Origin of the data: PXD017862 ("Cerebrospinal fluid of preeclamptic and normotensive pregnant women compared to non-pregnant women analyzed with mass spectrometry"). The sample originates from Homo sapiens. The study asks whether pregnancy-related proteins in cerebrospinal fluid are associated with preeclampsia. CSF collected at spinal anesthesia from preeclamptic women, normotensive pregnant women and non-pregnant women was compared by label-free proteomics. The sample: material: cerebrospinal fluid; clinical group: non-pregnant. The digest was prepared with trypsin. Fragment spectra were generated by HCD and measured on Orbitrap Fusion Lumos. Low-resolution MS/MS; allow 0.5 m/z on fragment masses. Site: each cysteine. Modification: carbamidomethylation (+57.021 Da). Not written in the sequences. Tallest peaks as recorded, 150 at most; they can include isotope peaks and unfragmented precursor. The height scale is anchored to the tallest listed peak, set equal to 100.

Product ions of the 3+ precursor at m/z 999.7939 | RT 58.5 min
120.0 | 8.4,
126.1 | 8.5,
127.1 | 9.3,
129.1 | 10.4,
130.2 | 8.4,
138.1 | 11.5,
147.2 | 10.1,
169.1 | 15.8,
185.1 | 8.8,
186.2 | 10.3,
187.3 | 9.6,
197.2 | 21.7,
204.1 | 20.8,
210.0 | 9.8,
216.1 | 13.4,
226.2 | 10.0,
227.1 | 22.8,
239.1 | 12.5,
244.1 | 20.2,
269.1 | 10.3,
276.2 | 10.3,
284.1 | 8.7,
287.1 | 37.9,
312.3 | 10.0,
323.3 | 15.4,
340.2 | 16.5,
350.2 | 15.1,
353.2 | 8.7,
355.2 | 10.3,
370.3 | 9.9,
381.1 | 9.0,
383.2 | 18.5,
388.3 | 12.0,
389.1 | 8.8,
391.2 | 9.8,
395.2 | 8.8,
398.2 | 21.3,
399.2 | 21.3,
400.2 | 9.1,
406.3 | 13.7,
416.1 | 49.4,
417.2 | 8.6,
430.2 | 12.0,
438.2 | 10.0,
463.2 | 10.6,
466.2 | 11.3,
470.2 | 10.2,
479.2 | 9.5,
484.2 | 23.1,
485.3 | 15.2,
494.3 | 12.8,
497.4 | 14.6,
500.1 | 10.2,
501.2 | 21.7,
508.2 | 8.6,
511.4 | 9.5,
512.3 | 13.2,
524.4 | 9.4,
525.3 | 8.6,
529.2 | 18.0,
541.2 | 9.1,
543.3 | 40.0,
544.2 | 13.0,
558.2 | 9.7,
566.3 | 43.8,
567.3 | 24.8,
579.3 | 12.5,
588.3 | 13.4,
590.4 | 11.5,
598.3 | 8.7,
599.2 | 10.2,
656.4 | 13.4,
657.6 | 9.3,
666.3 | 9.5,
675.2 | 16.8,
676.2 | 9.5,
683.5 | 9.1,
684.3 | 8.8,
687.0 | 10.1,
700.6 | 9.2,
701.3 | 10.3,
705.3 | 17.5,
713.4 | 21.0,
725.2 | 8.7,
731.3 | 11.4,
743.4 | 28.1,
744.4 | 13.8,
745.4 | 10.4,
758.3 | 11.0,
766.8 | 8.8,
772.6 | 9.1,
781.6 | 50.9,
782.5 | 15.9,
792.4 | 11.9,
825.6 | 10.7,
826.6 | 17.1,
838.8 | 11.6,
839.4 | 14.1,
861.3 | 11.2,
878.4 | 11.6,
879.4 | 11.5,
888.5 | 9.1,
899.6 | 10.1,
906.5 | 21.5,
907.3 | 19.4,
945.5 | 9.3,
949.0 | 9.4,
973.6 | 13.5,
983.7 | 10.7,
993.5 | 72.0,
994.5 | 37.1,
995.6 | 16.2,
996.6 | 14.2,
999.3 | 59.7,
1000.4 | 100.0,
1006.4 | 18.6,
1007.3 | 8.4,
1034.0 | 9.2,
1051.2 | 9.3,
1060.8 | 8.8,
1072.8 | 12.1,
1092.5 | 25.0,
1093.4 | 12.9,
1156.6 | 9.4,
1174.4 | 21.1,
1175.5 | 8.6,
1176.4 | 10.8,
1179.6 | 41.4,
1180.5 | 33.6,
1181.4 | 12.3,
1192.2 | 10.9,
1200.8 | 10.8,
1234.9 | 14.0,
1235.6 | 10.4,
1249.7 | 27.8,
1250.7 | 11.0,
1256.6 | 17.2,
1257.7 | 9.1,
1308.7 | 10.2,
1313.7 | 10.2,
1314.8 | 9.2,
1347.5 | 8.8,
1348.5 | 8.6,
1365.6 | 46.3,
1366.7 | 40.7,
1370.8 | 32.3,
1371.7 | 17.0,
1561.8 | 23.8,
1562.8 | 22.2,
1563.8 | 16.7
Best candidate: N[+0.9840]GNELSDFQTN[+0.9840]VDPVGESVSYSIHSTAK
Match confidence: about even, 50%
Other candidates: NGN[+0.9840]ELSDFQTN[+0.9840]VDPVGESVSYSIHSTAK (less likely, 20%); N[+0.9840]GNELSDFQTNVDPVGESVSYSIHSTAK via the M+1 peak (less likely, 10%); N[+0.9840]GNELSDFQ[+0.9840]TNVDPVGESVSYSIHSTAK (less likely, 10%)
From protein: Tyrosine-protein phosphatase non-receptor type substrate 1 (SIRPA, P78324)
Residues: 187-214
Taxon: Homo sapiens
Fragment annotation, taking the likeliest candidate:
993.5,y(9)
781.6,y(15) 2+
416.1,b(4)
1365.6,y(13)
1179.6,y(11)
1366.7,y(13) isotope
543.3,y(5)
287.1,b(3)
994.5,y(9) isotope
1180.5,y(11) isotope
743.4,y(7)
1092.5,y(10)
1561.8,y(15)
1562.8,y(15) isotope
501.2,a(5)
906.5,y(8)
1006.4,b(9)
529.2,b(5)
744.4,y(7) isotope
406.3,y(4)
656.4,y(6)
544.2,y(5) isotope
1093.4,y(10) isotope
878.4,b(8)
731.3,b(7)
129.1,y(1)-H2O
269.1,b(3)-H2O
599.2,b(6)-NH3
1308.7,y(12)
147.2,y(1)
888.5,y(17) 2+ or y(8)-H2O
1060.8,y(20) 2+
417.2,b(4) isotope
120.0,immonium F
1007.3,b(9) isotope